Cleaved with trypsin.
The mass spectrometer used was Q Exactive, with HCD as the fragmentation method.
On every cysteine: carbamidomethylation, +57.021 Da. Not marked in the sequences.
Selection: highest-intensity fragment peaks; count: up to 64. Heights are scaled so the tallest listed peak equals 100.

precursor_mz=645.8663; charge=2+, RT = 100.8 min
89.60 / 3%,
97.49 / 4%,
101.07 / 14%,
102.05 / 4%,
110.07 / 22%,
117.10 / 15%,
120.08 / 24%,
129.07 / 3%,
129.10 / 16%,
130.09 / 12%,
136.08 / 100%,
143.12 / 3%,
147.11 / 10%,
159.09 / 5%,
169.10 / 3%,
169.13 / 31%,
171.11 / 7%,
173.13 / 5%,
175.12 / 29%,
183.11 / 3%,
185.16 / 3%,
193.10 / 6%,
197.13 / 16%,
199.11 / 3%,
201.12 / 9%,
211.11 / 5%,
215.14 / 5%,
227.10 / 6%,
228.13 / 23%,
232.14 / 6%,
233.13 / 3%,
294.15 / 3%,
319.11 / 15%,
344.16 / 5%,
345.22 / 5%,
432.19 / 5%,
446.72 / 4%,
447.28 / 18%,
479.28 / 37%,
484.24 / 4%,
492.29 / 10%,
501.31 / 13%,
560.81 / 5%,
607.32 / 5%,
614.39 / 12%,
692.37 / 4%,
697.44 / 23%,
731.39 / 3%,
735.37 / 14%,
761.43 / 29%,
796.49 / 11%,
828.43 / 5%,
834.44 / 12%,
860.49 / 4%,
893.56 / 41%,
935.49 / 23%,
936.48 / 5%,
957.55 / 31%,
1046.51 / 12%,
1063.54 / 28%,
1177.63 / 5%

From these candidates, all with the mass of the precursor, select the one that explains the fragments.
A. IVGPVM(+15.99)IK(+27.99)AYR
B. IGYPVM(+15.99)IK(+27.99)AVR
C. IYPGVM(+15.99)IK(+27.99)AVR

The answer is IGYPVM(+15.99)IK(+27.99)AVR, option B.

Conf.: 90%
Peak annotations: 136.08 [immonium Y], 143.12 [a2], 171.11 [b2], 175.12 [y1], 344.16 [internal PVM(+15.99)], 345.22 [y3], 447.28 [y8-CH4SO^2], 479.28 [y8^2], 501.31 [y4], 560.81 [y9^2], 614.39 [y5], 761.43 [y6], 860.49 [y7], 893.56 [y8-CH4SO], 957.55 [y8], 1177.63 [y10]